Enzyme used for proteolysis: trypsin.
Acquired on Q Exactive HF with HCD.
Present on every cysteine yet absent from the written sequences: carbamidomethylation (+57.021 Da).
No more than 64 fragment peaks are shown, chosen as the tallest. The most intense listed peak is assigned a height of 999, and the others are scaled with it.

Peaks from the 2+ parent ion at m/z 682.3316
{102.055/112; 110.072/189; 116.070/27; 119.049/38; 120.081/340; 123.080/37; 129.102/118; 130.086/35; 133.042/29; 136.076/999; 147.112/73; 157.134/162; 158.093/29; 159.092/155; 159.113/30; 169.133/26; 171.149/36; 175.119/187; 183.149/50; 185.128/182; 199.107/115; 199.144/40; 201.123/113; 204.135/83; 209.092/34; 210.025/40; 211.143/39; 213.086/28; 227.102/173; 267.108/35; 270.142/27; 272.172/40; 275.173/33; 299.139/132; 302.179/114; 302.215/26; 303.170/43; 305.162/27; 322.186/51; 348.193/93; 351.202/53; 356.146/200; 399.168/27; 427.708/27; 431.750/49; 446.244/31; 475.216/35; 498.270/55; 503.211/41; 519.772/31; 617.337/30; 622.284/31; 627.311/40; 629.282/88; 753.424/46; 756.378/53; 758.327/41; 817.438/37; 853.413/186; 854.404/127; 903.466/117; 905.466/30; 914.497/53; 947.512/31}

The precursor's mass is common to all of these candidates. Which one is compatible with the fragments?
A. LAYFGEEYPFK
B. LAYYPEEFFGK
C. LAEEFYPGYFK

B, which is LAYYPEEFFGK. b and y ions that find a matching peak: 3 for A, 8 for B and 2 for C.

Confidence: 0.99
Identified fragments: 147.11 = y(1) | 204.14 = y(2) | 351.20 = y(3) | 498.27 = y(4) | 627.31 = y(5) | 853.41 = y(7) | 185.13 = b(2) | 348.19 = b(3) | 129.10 = y(1)-H2O | 130.09 = y(1)-NH3 | 157.13 = a(2) | 199.11 = int(PE-CO) | 209.09 = int(PE-H2O) | 227.10 = int(PE) | 356.15 = int(PEE) | 503.21 = int(PEEF) | 102.06 = Imm-E | 120.08 = Imm-F | 136.08 = Imm-Y